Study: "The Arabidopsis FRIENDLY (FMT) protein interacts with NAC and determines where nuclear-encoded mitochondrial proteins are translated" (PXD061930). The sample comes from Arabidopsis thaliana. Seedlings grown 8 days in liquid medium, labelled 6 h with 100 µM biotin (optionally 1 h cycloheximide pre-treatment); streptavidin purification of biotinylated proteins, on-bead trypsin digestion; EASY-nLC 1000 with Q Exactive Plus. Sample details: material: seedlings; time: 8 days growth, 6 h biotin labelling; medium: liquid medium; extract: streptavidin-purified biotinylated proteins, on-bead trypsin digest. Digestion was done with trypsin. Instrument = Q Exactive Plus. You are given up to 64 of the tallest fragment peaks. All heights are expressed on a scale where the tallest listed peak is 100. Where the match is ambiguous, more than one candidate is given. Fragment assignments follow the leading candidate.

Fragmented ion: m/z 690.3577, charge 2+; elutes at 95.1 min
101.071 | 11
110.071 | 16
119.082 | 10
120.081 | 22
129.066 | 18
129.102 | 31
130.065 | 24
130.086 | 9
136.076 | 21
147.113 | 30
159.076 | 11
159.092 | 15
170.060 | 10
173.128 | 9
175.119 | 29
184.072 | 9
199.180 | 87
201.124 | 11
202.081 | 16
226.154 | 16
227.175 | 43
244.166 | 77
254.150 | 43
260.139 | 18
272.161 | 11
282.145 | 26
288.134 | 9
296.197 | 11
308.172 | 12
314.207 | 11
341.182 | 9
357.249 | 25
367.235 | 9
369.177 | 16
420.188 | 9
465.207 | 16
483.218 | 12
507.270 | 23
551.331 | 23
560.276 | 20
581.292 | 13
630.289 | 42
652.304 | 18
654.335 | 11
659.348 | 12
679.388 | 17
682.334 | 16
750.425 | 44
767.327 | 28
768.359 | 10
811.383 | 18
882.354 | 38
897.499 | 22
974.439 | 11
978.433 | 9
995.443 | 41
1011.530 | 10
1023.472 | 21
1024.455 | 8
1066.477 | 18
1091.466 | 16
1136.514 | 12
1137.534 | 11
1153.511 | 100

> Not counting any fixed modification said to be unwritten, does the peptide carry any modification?
Yes, as follows: cyclisation to pyroglutamate on the N-terminus.

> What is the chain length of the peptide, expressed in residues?
Length: 13 residues.

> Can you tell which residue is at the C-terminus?
K (lysine).

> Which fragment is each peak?
y1 = 147.113, y2 = 244.166, y3 = 357.249, y5 = 551.331, y6 = 679.388, y7 = 750.425, y8 = 897.499, y9 = 1011.530, b3 = 282.145, b4 = 369.177, b5 = 483.218, b6 = 630.289, b10 = 1023.472, y1-H2O = 129.102, y1-NH3 = 130.086, y2-H2O = 226.154, b5-H2O = 465.207, b8-H2O = 811.383, a3 = 254.150, a4 = 341.182, int(GHL) = 308.172, int(SNFA) = 420.188, imm(Q) = 101.071, imm(H) = 110.071, imm(F) = 120.081

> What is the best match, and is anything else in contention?
[-17.0265]-QGISNFAQGHLPK
Est. probability: 99%
Alternative assignments: -

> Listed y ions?
y1, y2, y3, y5, y6, y7, y8 and y9.

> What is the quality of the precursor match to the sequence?
Against the calculated m/z of 690.3570, the error is +1.1 ppm.